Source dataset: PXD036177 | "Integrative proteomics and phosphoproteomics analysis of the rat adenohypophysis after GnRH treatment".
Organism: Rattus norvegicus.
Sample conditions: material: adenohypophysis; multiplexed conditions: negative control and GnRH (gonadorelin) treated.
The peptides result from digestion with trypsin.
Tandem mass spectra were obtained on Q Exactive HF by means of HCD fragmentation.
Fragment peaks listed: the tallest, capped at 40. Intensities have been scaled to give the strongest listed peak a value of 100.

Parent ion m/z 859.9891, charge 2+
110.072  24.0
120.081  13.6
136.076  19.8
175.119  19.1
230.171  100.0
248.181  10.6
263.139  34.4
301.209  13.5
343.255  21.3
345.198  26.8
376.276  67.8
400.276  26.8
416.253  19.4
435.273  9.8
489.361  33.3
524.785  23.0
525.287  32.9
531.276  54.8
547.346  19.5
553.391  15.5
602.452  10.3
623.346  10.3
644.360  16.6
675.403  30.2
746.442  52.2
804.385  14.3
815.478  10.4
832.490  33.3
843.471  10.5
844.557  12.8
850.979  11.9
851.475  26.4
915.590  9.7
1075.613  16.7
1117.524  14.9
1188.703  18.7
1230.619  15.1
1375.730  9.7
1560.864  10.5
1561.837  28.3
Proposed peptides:
#1 (+229.16)-WDIC(+57.02)AGNAILK(+229.16) (prob. 0.99)
Modifications: a TMT 6/10/11-plex tag on the N-terminus, carbamidomethylation on C4 and a TMT 6/10/11-plex tag on K11
Calculated mass: 1717.9591 Da
Error: +2.6 ppm
Bonds covered: 8 of 10
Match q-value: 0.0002
Protein match: Golgi-resident adenosine 3',5'-bisphosphate 3'-phosphatase (Bpnt2, D4AD37)
Residues: 297-307
Protein's organism: Rattus norvegicus
Observed mass: 1717.964 Da
Stretches of unproven order: G6-A8
Ions assigned:
| m/z | ion |
|---|---|
| 230.17 | cleaved tag |
| 376.28 | y1 |
| 416.25 | b1 |
| 489.36 | y2 |
| 531.28 | b2 |
| 602.45 | y3 |
| 644.36 | b3 |
| 804.39 | b4 |
| 844.56 | y6 |
| 850.98 | precursor-18(2+) |
| 851.48 | precursor-17(2+) |
| 915.59 | y7 |
| 1075.61 | y8 |
| 1117.52 | b8 |
| 1188.70 | y9 |
| 1230.62 | b9 |